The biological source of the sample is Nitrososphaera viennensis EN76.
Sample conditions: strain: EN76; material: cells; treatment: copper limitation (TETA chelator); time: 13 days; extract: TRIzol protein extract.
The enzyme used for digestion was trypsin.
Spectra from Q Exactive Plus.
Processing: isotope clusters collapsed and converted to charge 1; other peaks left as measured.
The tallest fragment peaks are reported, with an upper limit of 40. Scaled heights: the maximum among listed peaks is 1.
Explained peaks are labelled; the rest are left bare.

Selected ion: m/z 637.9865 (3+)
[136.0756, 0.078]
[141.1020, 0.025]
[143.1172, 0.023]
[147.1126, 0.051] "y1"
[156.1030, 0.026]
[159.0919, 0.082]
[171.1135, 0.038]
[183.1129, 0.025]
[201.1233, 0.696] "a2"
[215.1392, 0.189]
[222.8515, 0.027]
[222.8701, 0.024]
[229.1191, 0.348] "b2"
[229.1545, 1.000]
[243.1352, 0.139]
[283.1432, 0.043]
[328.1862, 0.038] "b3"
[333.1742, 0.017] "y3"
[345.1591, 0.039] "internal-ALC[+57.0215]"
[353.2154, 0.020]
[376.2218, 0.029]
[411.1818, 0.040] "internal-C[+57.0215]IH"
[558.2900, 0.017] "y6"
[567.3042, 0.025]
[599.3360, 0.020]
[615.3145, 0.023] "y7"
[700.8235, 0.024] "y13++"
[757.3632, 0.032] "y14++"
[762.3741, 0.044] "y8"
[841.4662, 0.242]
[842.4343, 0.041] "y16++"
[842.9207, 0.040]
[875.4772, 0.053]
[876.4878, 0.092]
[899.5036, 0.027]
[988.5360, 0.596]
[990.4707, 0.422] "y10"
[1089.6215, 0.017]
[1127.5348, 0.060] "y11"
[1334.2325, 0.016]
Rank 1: DIVALC[+57.0215]IHPMFGPGAGEK [99%]
Modifications: carbamidomethylation on C6
Chemical formula: C85H134N22O24S2
Theoretical neutral mass: 1910.9383 Da
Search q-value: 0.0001
Protein: Putative prephenate dehydrogenase (NVIE_0582, A0A060HDH4)
Taxon: Nitrososphaera viennensis
Observed mass: 1910.938 Da